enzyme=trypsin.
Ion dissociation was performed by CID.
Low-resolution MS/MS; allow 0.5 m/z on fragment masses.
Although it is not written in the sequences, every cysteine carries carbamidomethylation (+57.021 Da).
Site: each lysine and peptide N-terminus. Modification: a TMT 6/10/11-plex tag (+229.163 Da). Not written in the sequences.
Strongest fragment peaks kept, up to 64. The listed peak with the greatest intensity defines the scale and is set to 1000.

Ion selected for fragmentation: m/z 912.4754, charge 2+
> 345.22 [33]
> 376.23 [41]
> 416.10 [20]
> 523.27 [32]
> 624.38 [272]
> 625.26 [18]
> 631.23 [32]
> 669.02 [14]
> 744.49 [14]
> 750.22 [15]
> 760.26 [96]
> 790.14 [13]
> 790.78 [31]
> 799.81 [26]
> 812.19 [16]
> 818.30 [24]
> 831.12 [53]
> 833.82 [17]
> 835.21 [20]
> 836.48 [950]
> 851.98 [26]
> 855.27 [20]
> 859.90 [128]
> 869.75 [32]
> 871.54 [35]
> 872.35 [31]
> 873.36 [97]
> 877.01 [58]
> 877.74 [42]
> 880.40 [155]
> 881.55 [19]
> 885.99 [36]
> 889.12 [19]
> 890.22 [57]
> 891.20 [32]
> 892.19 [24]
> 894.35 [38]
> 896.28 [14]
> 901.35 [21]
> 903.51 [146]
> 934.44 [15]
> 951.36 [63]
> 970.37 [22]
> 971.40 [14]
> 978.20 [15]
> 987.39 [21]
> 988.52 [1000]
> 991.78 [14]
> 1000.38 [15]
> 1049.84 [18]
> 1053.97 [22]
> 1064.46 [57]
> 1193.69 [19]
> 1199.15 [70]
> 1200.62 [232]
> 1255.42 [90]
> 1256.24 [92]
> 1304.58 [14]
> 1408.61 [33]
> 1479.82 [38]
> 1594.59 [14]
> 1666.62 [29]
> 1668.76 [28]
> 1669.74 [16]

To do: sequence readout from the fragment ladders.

The precursor ion (m/z 912.4754, charge 2+) has a neutral mass of 1822.936 Da.

In the y series, reading runs from the C-terminus and begins at water plus a proton (19.018):
y1 376.23: +357.21 = K(+229.16)
y2 523.27: +147.04 = F
y3 624.38: +101.11 = T
y5 836.48: +212.10 = a gap consistent with D + P, or L/I + V
y6 951.36: +114.88 = D
y7 1064.46: +113.10 = L/I
y 1408.61: +344.15 = residues left unassigned
y 1479.82: +71.21 = A
Step from the last y ion to MH+: 344.12 = D with the terminal +229.16

b series, N-terminal end first, starting from the mass of a proton (1.007):
b1 345.22: +344.21 = D with the terminal +229.16
b2 416.10: +70.88 = A
b4 631.23: +215.13 = a gap consistent with N + T, or Q + S
b5 760.26: +129.03 = E
b6 873.36: +113.10 = L/I
b7 988.52: +115.16 = D
b9 1200.62: +212.10 = a gap consistent with D + P, or L/I + V
What is left from the last b ion to MH+ less water: 605.31 = residues left unassigned

So far the sequence reads DA[215.13]ELD[212.10]TFK, with masses in place of the unread parts. I and L are not distinguished.

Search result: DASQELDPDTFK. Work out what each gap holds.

215.13 = SQ (calculated 215.091)
212.10 = PD (calculated 212.080)
Total: 1822.935 Da calculated, 1822.936 Da from the precursor.

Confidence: very strong
Matched peaks: 988.52 (b7), 836.48 (y5), 624.38 (y3), 1200.62 (b9), 903.51 (parent-H2O²⁺), 873.36 (b6), 760.26 (b5), 951.36 (y6), 1064.46 (y7), 376.23 (y1), 1479.82 (y11), 345.22 (b1), 1408.61 (y10), 523.27 (y2), 631.23 (b4), 818.30 (y5-H2O), 970.37 (b7-H2O), 855.27 (b6-H2O), 416.10 (b2), 625.26 (y3 M+1)